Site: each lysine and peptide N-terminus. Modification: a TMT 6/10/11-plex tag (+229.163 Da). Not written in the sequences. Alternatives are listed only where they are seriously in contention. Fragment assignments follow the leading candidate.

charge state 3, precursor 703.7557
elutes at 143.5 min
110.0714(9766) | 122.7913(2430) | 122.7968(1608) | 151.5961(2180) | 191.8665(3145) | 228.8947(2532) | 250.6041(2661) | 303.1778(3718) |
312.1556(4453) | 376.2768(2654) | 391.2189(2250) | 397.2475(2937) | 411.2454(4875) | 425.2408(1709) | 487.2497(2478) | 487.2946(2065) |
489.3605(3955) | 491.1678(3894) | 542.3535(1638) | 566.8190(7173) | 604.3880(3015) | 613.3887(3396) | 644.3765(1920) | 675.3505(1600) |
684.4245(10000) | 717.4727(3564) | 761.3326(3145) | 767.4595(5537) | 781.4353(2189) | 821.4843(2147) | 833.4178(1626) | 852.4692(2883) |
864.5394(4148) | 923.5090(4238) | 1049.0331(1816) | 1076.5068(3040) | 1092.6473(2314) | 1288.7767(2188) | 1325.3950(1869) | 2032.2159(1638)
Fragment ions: 376.28 (y(1)); 489.36 (y(2)); 604.39 (y(3)); 717.47 (y(4)); 864.54 (y(5)); 1092.65 (y(7)); 1288.78 (y(9)); 542.35 (b(3)); 613.39 (b(4)); 684.42 (b(5)); 821.48 (b(6)); 411.25 (b(6) 2+); 566.82 (b(9) 2+); 312.16 (int. PVD); 425.24 (int. PVDI); 110.07 (immonium H)
Peptide call: AIQAAHPVDIFLDLK
How sure: confident, 99%
Error: +2.5 ppm | Explained intensity: 51% | Organism: Lacticaseibacillus rhamnosus | Residues the ladder does not order: A1-Q3, P7-V8

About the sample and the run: Species of origin: Lacticaseibacillus rhamnosus. Experimental condition: strain: BS-Pro-8 (KCTC 15876BP); material: bacterial vesicles (extracellular vesicles and cell-derived vesicles, pooled); method: TMT 6-plex, nano-LC C18, Orbitrap Exploris 480; tmt channels: extracellular vesicles and cell-derived vesicles. Proteolytic enzyme: trypsin. Fragmented by HCD.